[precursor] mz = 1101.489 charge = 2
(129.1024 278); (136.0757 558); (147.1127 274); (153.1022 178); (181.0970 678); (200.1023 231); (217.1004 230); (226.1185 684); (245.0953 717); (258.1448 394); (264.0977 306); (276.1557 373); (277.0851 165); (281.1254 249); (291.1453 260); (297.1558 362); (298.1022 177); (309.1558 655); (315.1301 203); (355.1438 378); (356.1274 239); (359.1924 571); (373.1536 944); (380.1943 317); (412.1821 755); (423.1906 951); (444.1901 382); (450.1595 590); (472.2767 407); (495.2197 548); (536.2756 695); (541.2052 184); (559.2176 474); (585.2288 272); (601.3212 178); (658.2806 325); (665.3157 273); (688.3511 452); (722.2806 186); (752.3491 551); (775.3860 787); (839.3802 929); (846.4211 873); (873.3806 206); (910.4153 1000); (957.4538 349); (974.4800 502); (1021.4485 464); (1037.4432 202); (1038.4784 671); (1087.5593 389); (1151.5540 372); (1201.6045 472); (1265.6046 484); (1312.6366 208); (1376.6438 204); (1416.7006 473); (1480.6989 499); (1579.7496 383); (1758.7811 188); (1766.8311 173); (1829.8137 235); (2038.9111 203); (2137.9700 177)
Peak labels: 129.1024 -> y1-H2O, 136.0757 -> immonium Y, 147.1127 -> y1, 181.0970 -> b2-CH4SO, 200.1023 -> int. QA, 217.1004 -> a2, 226.1185 -> int. PQ, 245.0953 -> b2, 258.1448 -> y2-H2O, 276.1557 -> y2, 277.0851 -> int. M(ox)E, 297.1558 -> int. PQA, 309.1558 -> b3-CH4SO, 315.1301 -> int. QAD, 355.1438 -> b3-H2O, 356.1274 -> b3-NH3, 359.1924 -> y3-CH4SO, 373.1536 -> b3, 380.1943 -> b4-CH4SO, 412.1821 -> int. PQAD, 423.1906 -> y3, 444.1901 -> b4, 472.2767 -> y4-CH4SO, 495.2197 -> b5-CH4SO, 536.2756 -> y4, 541.2052 -> b5-H2O, 559.2176 -> b5, 601.3212 -> y5-CH4SO, 658.2806 -> b6-CH4SO, 665.3157 -> y5, 688.3511 -> y6-CH4SO, 722.2806 -> b6, 752.3491 -> y6, 775.3860 -> y7-CH4SO, 839.3802 -> y7, 846.4211 -> y8-CH4SO, 910.4153 -> y8, 974.4800 -> y9-CH4SO, 1021.4485 -> y9-NH3, 1038.4784 -> y9, 1087.5593 -> y10-CH4SO, 1151.5540 -> y10, 1201.6045 -> y11-CH4SO, 1265.6046 -> y11, 1376.6438 -> y12-NH3, 1416.7006 -> y13-CH4SO, 1480.6989 -> y13, 1579.7496 -> y14-CH4SO, 1758.7811 -> y15, 1829.8137 -> y16
ID: M(ox)PQADYSQNLQASSELM(ox)EK - confident
Formula: C90H144N24O36S2 | Share of listed intensity explained: 87% | Cleavages seen: 16 of 18 | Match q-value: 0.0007 | Protein match: SFRICE_027072 (SFRICE_027072, A0A2H1WIG8) | Location: 479-497 | Taxon: Spodoptera frugiperda | Measured neutral mass: 2200.963 Da | Order not fixed by the main ion series: M1-P2, S7-Q8

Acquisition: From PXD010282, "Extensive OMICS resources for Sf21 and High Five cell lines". Species in the dataset: Spodoptera frugiperda and Trichoplusia ni. Sample conditions: strain: Sf21; material: cells; extract: tryptic peptides, high pH reversed-phase prefractionated; method: MaxQuant Andromeda peak list, HCD FTMS. The digestion used trypsin. Processing: isotope clusters collapsed and converted to charge 1; other peaks left as measured.